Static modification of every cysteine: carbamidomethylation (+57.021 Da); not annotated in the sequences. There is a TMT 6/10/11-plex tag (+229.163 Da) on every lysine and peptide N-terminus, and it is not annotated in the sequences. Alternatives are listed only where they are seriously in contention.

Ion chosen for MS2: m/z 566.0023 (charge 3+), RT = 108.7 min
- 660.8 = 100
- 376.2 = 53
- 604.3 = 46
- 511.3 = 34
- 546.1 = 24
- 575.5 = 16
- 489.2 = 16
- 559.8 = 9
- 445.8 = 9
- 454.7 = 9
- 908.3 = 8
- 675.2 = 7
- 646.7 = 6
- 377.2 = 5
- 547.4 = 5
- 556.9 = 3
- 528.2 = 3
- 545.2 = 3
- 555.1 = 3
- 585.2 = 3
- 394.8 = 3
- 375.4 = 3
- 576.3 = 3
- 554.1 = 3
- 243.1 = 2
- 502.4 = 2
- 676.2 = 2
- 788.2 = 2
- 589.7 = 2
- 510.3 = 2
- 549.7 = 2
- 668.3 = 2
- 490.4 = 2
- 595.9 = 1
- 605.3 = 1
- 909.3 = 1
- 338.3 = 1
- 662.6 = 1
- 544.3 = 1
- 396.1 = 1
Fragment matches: 376.2: y1, 489.2: y2, 546.1: y3, 675.2: y4, 394.8: y5^2, 908.3: b6, 454.7: b6^2, 511.3: b7^2, 575.5: b8^2, 604.3: b9^2, 660.8: b10^2, 528.2: y3-H2O, 445.8: b6-H2O^2, 502.4: b7-H2O^2, 559.8: parent-H2O^3, 377.2: y1 M+1, 490.4: y2 M+1, 676.2: y4 M+1, 909.3: b6 M+1
Assignment: TYVESVLEGIK (prob. 99%)
Modified residues: only the fixed ones | Monoisotopic mass: 1694.9860 Da | Precursor mass error: -0.6 ppm | Backbone bonds with an ion: 5 of 10 | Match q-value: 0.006 | Source protein: N6-Methyl-AMP deaminase (Mapda, Q80SY6) | Protein positions: 119-129 | Species: Mus musculus | Observed mass: 1694.985 Da | Residues the ladder does not order: T1-V6

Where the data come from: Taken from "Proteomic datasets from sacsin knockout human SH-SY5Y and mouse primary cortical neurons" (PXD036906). Species sampled: Mus musculus. Cleaved with trypsin. Fragmentation type: CID. Expect fragment mass errors of up to 0.5 m/z.